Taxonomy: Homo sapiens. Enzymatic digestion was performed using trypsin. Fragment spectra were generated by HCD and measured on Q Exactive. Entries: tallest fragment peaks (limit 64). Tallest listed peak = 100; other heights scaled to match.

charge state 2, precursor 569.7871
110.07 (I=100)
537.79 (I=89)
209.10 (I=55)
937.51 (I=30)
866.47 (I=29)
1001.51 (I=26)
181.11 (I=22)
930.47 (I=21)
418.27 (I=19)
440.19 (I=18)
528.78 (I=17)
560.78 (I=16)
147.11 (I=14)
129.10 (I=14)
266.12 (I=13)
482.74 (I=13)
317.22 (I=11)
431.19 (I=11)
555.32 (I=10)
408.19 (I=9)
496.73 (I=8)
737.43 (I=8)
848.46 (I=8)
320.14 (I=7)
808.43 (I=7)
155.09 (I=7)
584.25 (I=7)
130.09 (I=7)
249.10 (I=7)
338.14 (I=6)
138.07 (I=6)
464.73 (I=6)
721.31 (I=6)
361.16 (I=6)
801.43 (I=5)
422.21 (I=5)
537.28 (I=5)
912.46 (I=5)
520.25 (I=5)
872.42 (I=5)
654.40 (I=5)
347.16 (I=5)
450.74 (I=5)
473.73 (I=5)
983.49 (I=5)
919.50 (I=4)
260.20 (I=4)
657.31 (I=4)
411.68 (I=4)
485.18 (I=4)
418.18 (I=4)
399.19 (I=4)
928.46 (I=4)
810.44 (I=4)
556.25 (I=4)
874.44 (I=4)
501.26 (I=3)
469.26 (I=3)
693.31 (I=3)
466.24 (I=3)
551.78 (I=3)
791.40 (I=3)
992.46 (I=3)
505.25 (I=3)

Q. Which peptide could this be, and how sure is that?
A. HAEM[Oxidation]VHTGLK
Conf.: secure, 99%
Next best: n/a

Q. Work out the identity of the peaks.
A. {"y(1)": 147.11, "y(2)": 260.20, "y(3)": 317.22, "y(4)": 418.27, "y(5)": 555.32, "y(6)": 654.40, "y(7)": 801.43, "y(8)": 930.47, "y(9)": 1001.51, "y(9)++": 501.26, "b(2)": 209.10, "b(3)": 338.14, "b(4)": 485.18, "b(5)": 584.25, "b(6)": 721.31, "b(6)++": 361.16, "b(7)++": 411.68, "b(8)++": 440.19, "b(9)": 992.46, "b(9)++": 496.73, "y(1)-H2O": 129.10, "y(1)-NH3": 130.09, "y(7)-CH4SO": 737.43, "y(8)-CH4SO": 866.47, "y(8)-H2O": 912.46, "y(9)-CH4SO": 937.51, "y(9)-H2O": 983.49, "y(9)-CH4SO++": 469.26, "b(3)-H2O": 320.14, "b(5)-CH4SO": 520.25, "b(6)-CH4SO": 657.31, "b(8)-H2O++": 431.19, "b(9)-CH4SO": 928.46, "a(2)": 181.11, "a(5)": 556.25, "a(6)": 693.31, "p-CH4SO++": 537.79, "p-H2O++": 560.78, "imm. H": 110.07}

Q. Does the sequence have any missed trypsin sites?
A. Zero.

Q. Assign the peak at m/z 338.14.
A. The peak at m/z 338.14 is assigned to b(3), which represents the first 3 residues (HAE), charge 1+.

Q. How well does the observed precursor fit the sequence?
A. Calculation gives m/z 569.7873, hence an error of -0.4 ppm.